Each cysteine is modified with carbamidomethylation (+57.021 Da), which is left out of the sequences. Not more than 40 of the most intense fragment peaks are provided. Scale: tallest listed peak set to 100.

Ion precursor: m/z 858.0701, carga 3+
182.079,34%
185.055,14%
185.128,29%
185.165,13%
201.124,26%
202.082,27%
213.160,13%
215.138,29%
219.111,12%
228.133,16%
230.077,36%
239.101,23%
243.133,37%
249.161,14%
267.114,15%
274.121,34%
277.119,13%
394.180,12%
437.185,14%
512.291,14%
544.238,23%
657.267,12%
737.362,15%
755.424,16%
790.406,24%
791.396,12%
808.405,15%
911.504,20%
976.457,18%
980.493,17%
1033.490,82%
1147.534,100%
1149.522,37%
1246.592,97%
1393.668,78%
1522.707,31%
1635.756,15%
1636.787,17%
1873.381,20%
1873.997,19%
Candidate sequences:
1. DNSNLYMVLEFVNGGEMFSHLR (90%)
Modifications: none
Molecular formula: C113H170N30O35S2
Theoretical neutral mass: 2571.1886 Da
Bond coverage: 10 of 21
Species: Schistosoma mansoni
Order not fixed by the main ion series: D1-N2, S3-L5, Y6-L9, G15-E16, M17-F18, S19-R22
Labelled peaks:
185.165: internal VL-CO
202.082: a2
213.160: internal VL
215.138: internal LE-CO
228.133: internal NL
230.077: b2
243.133: internal LE
277.119: internal EF
394.180: internal YMV
512.291: y4
544.238: b5
790.406: y6
976.457: y8
1033.490: y9
1147.534: y10
1246.592: y11
1393.668: y12
1522.707: y13
1635.756: b15-H2O

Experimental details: The sample analysed here came from Schistosoma mansoni. Sample conditions: material: male posterior third (back end); time: adult, 45 days after mouse infection; sex: male. Proteins were cut into peptides with trypsin.